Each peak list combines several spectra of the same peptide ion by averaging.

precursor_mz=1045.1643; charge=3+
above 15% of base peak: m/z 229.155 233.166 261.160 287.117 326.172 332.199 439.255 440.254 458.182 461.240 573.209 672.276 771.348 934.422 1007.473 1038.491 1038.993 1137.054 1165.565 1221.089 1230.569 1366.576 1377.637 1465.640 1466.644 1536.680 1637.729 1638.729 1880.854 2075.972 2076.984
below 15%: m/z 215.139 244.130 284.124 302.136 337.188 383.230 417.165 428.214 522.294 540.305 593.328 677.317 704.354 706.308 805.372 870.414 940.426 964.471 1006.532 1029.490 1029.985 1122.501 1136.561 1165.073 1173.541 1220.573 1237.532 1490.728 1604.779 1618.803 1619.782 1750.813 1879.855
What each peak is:
287.12 y2 +HM
458.18 y4 +GN
573.21 y5 +D
672.28 y6 +V
771.35 y7 +V
870.41 y8 +V
1007.47 y9 +H
1122.50 y10 +D
1237.53 y11 +D
1366.58 y12 +E
1465.64 y13 +V
1536.68 y14 +A
1637.73 y15 +T
1750.81 y16 +I
1879.86 y17 +E
940.43 y17²⁺
2075.97 y19 +PV
1038.49 y19²⁺
1136.56 y21²⁺ +PV
1165.07 y22²⁺ +G
261.16 b2 +FL
332.20 b3 +A
461.24 b4 +E
677.32 b6 +TD
805.37 b7 +Q
1029.49 y19-H2O²⁺
1029.99 y19-NH3²⁺
1220.57 y23-NH3²⁺
233.17 a2
215.14 IT internal
284.12 AET-H2O internal
302.14 AET internal
326.17 PVE internal
417.17 AETD internal
439.26 PVEI internal
522.29 PVPVE internal
540.31 PVEIT internal
1038.99 y19²⁺+i
1137.05 y21²⁺+i
1165.57 y22²⁺+i
1221.09 y23-NH3²⁺+i
1466.64 y13+i
1638.73 y15+i
1880.85 y17+i
2076.98 y19+i
Putative IDs:
1) FLAETDQGPVPVEITAVEDDHVVVDGNHM: 0.99

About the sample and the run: The material is from Escherichia coli. Peptide fragmentation: HCD.